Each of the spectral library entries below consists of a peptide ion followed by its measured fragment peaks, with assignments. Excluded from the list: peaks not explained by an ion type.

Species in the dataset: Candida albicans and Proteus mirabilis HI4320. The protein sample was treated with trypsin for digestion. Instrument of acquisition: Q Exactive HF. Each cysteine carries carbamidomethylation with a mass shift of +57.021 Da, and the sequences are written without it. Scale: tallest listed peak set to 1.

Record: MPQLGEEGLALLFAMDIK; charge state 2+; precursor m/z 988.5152
```text
120.081|0.62 <Imm-F>
129.102|0.32 <y1-H2O+>
130.087|0.25 <y1-NH3+>
147.113|0.35 <y1+>
187.073|0.17 <int(GE)>
198.124|0.14 <int(PQ-CO)>
201.106|0.14 <a2+>
214.155|0.17 <int(QL-CO)>
226.119|1.00 <int(PQ)>
229.100|0.21 <b2+>
242.150|0.19 <int(QL)>
260.198|0.66 <y2+>
261.160|0.15 <int(LF)>
298.213|0.20 <int(LAL)>
318.112|0.17 <int(AMD)>
339.203|0.45 <int(PQL)>
357.160|0.83 <b3+>
375.222|0.24 <y3+>
465.178|0.24 <int(FAMD)>
506.263|0.18 <y4+>
577.301|0.41 <y5+>
724.370|0.36 <y6+>
837.450|0.23 <y7+>
950.542|0.15 <y8+>
```
P(correct): 99%

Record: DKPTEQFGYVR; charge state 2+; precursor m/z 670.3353
```text
120.081|0.11 <Imm-F>
136.076|0.12 <Imm-Y>
158.093|0.08 <y1-NH3+>
171.113|0.25 <int(PT-CO)>
175.119|0.49 <y1+>
181.096|0.11 <int(PT-H2O)>
199.108|0.18 <int(PT)>
203.102|0.03 <int(TE-CO)>
213.086|0.05 <int(TE-H2O)>
226.118|0.40 <b2-H2O+>
226.154|0.03 <int(KP)>
227.101|0.05 <b2-NH3+>
231.096|0.04 <int(TE)>
240.097|0.03 <int(EQ-H2O)>
244.128|0.09 <b2+>
257.160|0.04 <y2-NH3+>
258.109|0.09 <int(EQ)>
274.188|0.06 <y2+>
310.139|0.10 <int(PTE-H2O)>
328.150|0.08 <int(PTE)>
341.182|0.02 <b3+>
359.155|0.04 <int(TEQ)>
456.207|0.09 <int(PTEQ)>
494.271|0.23 <y4+>
548.771|0.04 <y9++>
549.269|0.04 <y9++ 13C>
603.278|0.03 <int(PTEQF)>
641.341|0.26 <y5+>
752.370|0.08 <y6-NH3+>
769.399|0.32 <y6+>
880.424|0.05 <y7-H2O+>
898.441|0.36 <y7+>
982.467|0.05 <y8-NH3+>
999.488|0.52 <y8+>
1079.510|0.06 <y9-NH3+>
1096.541|1.00 <y9+>
```
P(correct): 99%

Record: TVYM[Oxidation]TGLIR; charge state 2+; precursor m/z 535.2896
```text
136.076|0.85 <Imm-Y>
158.092|0.10 <y1-NH3+>
173.129|1.00 <a2+>
175.119|0.34 <y1+>
201.124|0.18 <b2+>
271.176|0.06 <y2-NH3+>
288.205|0.05 <y2+>
458.309|0.20 <y4+>
541.342|0.04 <y5-H2O+>
559.358|0.39 <y5+>
642.392|0.22 <y6-CH4SO+>
706.395|0.10 <y6+>
805.458|0.56 <y7-CH4SO+>
869.453|0.10 <y7+>
904.523|0.03 <y8-CH4SO+>
```
P(correct): 99%

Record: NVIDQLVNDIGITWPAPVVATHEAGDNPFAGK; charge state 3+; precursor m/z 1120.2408
```text
129.066|0.06 <int(AG)>
129.102|0.12 <y1-H2O+>
130.087|0.06 <y1-NH3+>
141.102|0.20 <int(PA-CO)>
147.113|0.06 <y1+>
159.092|0.40 <Imm-W>
169.097|0.22 <int(PA)>
169.133|0.10 <int(PV-CO)>
186.124|1.00 <a2+>
197.129|0.15 <int(PV)>
201.123|0.06 <int(ID-CO)>
204.135|0.16 <y2+>
214.119|0.87 <b2+>
214.155|0.06 <int(QL-CO)>
229.118|0.14 <int(ID)>
230.077|0.09 <int(ND)>
242.150|0.09 <int(QL)>
244.092|0.33 <int(DQ)>
245.129|0.07 <int(PF)>
254.150|0.10 <int(GIT-H2O)>
260.139|0.13 <int(TW-CO)>
268.165|0.07 <int(APV)>
272.160|0.13 <int(GIT)>
275.171|0.22 <y3+>
286.140|0.07 <int(DIG)>
288.133|0.21 <int(TW)>
296.197|0.12 <int(PVV)>
310.176|0.07 <b3-NH3+>
316.166|0.07 <int(PFA)>
327.203|0.39 <b3+>
329.144|0.11 <int(VND)>
341.220|0.07 <int(QLV)>
343.161|0.11 <int(NDI)>
355.174|0.10 <int(WPA)>
357.177|0.56 <int(IDQ)>
365.218|0.17 <int(PAPV)>
367.235|0.13 <int(APVV)>
400.181|0.14 <int(NDIG)>
422.239|0.08 <y4+>
442.227|0.20 <b4+>
464.287|0.07 <int(PAPVV)>
470.260|0.11 <int(IDQL)>
519.294|0.28 <y5+>
552.281|0.07 <b5-H2O+>
553.267|0.14 <b5-NH3+>
570.288|0.32 <b5+>
633.334|0.24 <y6+>
655.378|0.08 <a6+>
665.363|0.06 <b6-H2O+>
666.347|0.15 <b6-NH3+>
683.373|0.30 <b6+>
782.436|0.08 <b7+>
805.403|0.20 <y16++>
876.426|0.12 <y9+>
889.440|0.08 <y18++>
889.944|0.10 <y18++ 13C>
1005.468|0.09 <y10+>
1011.510|0.06 <b9+>
1142.518|0.13 <y11+>
1243.572|0.08 <y12+>
1314.608|0.14 <y13+>
1609.805|0.20 <y16+>
1777.893|0.37 <y18+>
```
P(correct): 99%

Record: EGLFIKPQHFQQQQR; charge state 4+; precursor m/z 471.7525
```text
120.081|1.00 <Imm-F>
158.093|0.04 <y1-NH3+>
169.061|0.07 <b2-H2O+>
175.119|0.23 <y1+>
282.142|0.03 <b3-H2O+>
286.150|0.04 <y2-NH3+>
303.178|0.06 <y2+>
363.178|0.06 <int(PQH)>
414.206|0.03 <y3-NH3+>
431.238|0.08 <y3+>
491.275|0.03 <int(KPQH)>
510.243|0.03 <int(PQHF)>
542.265|0.03 <y4-NH3+>
559.294|0.10 <y4+>
598.800|0.06 <y9++>
670.322|0.04 <y5-NH3+>
687.356|0.10 <y5+>
834.424|0.14 <y6+>
971.481|0.11 <y7+>
1196.604|0.03 <y9+>
```
P(correct): 99%